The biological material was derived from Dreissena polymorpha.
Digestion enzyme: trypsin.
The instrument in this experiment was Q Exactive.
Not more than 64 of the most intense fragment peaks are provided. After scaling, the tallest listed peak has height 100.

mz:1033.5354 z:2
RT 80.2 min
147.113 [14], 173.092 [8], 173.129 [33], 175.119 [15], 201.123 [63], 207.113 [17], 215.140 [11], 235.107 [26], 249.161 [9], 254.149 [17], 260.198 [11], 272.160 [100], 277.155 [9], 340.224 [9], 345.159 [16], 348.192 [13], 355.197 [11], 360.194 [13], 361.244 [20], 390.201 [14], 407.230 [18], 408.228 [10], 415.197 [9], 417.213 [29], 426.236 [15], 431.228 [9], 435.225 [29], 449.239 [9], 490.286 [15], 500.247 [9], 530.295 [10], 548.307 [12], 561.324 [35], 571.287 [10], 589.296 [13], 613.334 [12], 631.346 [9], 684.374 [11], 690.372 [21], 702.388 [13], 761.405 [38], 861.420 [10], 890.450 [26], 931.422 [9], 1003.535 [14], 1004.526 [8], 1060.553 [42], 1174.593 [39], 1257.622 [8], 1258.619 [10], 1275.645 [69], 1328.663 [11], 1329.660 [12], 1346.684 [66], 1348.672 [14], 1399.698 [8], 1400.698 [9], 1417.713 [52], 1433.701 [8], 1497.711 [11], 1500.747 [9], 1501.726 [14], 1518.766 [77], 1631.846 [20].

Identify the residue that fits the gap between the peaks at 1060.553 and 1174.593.
The spacing comes out at 114.040. That corresponds to asparagine (N), residue mass 114.043.

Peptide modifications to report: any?
No.

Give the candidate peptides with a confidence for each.
SLAYLTAATNGLEAEAETLK (confidence 0.99)

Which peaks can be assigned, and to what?
y1 = 147.113 | TA internal = 173.092 | a2 = 173.129 | b2 = 201.123 | AY-CO internal = 207.113 | LT internal = 215.140 | AY internal = 235.107 | YL-CO internal = 249.161 | b3-H2O = 254.149 | y2 = 260.198 | b3 = 272.160 | YL internal = 277.155 | LAY internal = 348.192 | y3 = 361.244 | a4 = 407.230 | b4-H2O = 417.213 | b4 = 435.225 | AYLT internal = 449.239 | y4 = 490.286 | b5-H2O = 530.295 | b5 = 548.307 | y5 = 561.324 | b6-H2O = 631.346 | y6 = 690.372 | b7-H2O = 702.388 | y7 = 761.405 | y8 = 890.450 | y9 = 1003.535 | y10 = 1060.553 | y11 = 1174.593 | y12-H2O = 1257.622 | y12-NH3 = 1258.619 | y12 = 1275.645 | y13-H2O = 1328.663 | y13-NH3 = 1329.660 | y13 = 1346.684 | y14-H2O = 1399.698 | y14-NH3 = 1400.698 | y14 = 1417.713 | y15-H2O = 1500.747 | y15-NH3 = 1501.726 | y15 = 1518.766 | y16 = 1631.846

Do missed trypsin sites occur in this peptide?
Zero.